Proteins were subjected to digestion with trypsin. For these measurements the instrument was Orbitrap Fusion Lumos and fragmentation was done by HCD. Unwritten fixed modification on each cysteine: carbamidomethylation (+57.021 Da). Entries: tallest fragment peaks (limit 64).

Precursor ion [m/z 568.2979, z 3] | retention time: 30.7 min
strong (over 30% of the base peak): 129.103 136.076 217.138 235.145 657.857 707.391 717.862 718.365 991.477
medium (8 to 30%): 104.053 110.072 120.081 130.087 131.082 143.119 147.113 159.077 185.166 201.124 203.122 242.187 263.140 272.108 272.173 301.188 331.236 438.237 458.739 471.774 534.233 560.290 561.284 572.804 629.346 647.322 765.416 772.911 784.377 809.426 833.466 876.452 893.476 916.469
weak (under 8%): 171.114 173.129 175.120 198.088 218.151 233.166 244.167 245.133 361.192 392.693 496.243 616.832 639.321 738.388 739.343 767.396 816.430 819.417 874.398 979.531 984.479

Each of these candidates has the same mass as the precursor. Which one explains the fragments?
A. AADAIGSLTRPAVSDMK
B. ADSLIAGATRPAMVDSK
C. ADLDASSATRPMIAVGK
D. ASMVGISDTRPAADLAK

It is D, ASMVGISDTRPAADLAK. In terms of matched b and y ions, the counts are 2 for A, 2 for B, 3 for C and 11 for D.

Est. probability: 99%
Explained peaks:
immonium M 104.053
y1-H2O 129.103
y1-NH3 130.087
a2 131.082
y1 147.113
b2 159.077
y2-NH3 201.124
y2 218.151
b3-H2O 272.108
y3 331.236
y9 2+ 471.774
y11 2+ 572.804
y12 2+ 629.346
y13 2+ 657.857
y14 2+ 707.391
y15 2+ 772.911
y16 2+ 816.430